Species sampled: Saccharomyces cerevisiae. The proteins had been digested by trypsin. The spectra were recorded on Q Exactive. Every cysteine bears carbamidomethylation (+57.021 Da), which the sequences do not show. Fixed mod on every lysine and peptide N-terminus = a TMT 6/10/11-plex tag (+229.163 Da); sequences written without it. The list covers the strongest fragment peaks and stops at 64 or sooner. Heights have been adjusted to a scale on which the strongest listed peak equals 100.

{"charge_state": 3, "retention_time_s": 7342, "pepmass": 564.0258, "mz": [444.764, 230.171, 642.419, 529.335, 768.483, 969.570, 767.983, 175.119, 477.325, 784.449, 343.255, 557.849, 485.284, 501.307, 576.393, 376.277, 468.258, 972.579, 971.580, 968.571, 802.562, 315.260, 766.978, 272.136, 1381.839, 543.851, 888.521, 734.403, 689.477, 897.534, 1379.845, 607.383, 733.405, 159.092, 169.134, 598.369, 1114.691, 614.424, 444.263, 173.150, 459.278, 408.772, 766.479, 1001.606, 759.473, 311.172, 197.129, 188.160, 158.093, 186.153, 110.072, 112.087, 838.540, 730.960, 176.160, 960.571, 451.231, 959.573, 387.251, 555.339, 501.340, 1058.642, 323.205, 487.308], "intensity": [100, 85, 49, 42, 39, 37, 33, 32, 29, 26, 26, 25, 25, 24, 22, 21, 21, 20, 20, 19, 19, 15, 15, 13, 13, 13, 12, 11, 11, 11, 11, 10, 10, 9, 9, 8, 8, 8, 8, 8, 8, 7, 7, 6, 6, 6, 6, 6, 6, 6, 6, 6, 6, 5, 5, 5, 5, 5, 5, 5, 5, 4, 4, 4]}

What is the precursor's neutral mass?
Mass (neutral) 1689.056 Da, computed as (m/z − 1.00728) × 3.

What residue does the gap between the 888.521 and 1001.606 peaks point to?
gap=113.085; residue=leucine or isoleucine (L/I); residue mass=113.084

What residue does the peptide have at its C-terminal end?
Lysine, symbol K.

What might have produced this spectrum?
GKEDLLVTK (0.99)

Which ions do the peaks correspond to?
y_1 = 376.277, y_2 = 477.325, y_3 = 576.393, y_4 = 689.477, y_5 = 802.562, b_3++ = 387.251, b_4 = 888.521, b_4++ = 444.764, b_5 = 1001.606, b_5++ = 501.307, b_6 = 1114.691, b_6++ = 557.849, b_7++ = 607.383, intact tag = 230.171

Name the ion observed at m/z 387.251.
For m/z 387.251, the assignment is b_3++: the first 3 residues (GKE), charge 2+.

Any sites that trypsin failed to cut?
Cleavage did not occur after K2; the total is 1.